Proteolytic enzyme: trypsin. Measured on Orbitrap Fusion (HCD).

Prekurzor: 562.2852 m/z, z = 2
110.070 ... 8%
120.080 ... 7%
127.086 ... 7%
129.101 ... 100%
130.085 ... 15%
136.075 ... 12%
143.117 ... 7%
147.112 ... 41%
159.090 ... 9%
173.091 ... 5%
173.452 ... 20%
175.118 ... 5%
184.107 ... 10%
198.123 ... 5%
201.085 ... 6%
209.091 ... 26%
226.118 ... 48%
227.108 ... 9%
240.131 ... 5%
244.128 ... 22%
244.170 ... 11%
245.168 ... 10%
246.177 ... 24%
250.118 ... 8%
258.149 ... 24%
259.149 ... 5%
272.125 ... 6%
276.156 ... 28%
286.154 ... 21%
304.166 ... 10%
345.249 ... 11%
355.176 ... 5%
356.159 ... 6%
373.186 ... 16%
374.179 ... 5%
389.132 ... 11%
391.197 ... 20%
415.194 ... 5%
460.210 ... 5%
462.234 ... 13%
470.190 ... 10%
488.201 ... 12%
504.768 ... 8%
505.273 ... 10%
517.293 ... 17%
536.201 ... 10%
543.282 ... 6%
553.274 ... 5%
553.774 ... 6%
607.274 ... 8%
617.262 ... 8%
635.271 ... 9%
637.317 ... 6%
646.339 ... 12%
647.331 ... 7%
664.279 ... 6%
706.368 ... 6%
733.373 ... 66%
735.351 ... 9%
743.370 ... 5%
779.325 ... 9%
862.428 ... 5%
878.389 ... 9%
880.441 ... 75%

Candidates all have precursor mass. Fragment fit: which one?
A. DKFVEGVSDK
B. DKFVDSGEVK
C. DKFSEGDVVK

Best fit: C

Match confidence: 0.99
Fragment ions: y1-H2O+ (129.101), y8+ (880.441), y7+ (733.373), b2-H2O+ (226.118), y1+ (147.112), y2+ (246.177), b2+ (244.128), b3+ (391.197), y5+ (517.293), b3-H2O+ (373.186), y1-NH3+ (130.085), y6+ (646.339), y3+ (345.249), internal SEGD (389.132), b8+ (878.389), b7+ (779.325), b5+ (607.274), y9++ (504.768), F immonium (120.080), precursor-NH3++ (553.774), internal GDV (272.125), y8-H2O+ (862.428), y5++ (259.149), b4-H2O+ (460.210), precursor-H2O++ (553.274)